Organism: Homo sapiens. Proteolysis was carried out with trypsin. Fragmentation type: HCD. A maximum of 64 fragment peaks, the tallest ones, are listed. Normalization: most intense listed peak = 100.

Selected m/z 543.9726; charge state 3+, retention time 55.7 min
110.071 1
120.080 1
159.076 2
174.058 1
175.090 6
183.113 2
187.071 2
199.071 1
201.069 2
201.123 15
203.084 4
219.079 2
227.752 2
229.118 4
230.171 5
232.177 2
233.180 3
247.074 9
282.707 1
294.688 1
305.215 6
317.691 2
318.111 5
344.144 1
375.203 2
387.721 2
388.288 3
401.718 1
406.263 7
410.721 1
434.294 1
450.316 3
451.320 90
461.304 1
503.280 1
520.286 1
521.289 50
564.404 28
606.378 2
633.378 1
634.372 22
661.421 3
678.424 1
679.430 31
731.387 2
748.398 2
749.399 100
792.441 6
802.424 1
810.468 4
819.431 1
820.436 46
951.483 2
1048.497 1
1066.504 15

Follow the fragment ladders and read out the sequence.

The uncharged mass of the precursor at m/z 543.9726 (3+) is 1628.896 Da.

y series | from C-terminus | start H2O + H+ (19.018):
y1 451.320: +432.302 = K(+304.21)
y2 564.404: +113.084 = L/I
y3 679.430: +115.026 = D
y4 810.468: +131.038 = M
Gap between the last y ion and the whole peptide (MH+): 819.44 = a gap of unknown composition

b series, read from the N-terminus, starting from a proton (1.007):
b1 406.263: +405.256 = T with the terminal +304.21
b2 521.289: +115.026 = D
b3 634.372: +113.083 = L/I
b4 749.399: +115.027 = D
b5 820.436: +71.037 = A
b6 951.483: +131.047 = M
b7 1066.504: +115.021 = D
Between the last b ion and the whole peptide (MH+ - H2O): 545.39 = perhaps K(+304.21) + L/I (order unknown)

It matches (+304.21)-TDLDAMDIK(+304.21), which is 1628.894 Da by calculation. These steps cannot tell L from I.

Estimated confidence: 0.99
Marked peaks: 451.32 is y1; 564.40 is y2; 282.71 is y2^2; 679.43 is y3; 810.47 is y4; 406.26 is b1; 521.29 is b2; 634.37 is b3; 749.40 is b4; 820.44 is b5; 951.48 is b6; 1066.50 is b7; 434.29 is y1-NH3; 661.42 is y3-H2O; 503.28 is b2-H2O; 731.39 is b4-H2O; 802.42 is b5-H2O; 1048.50 is b7-H2O; 606.38 is a3; 792.44 is a5; 159.08 is DA-CO internal; 175.09 is AM-CO internal; 187.07 is DA internal; 201.12 is DL-CO internal; 203.08 is AM internal; 219.08 is MD-CO internal; 229.12 is DL internal; 247.07 is MD internal; 318.11 is DAM internal; 344.14 is DLD internal; 305.22 is intact tag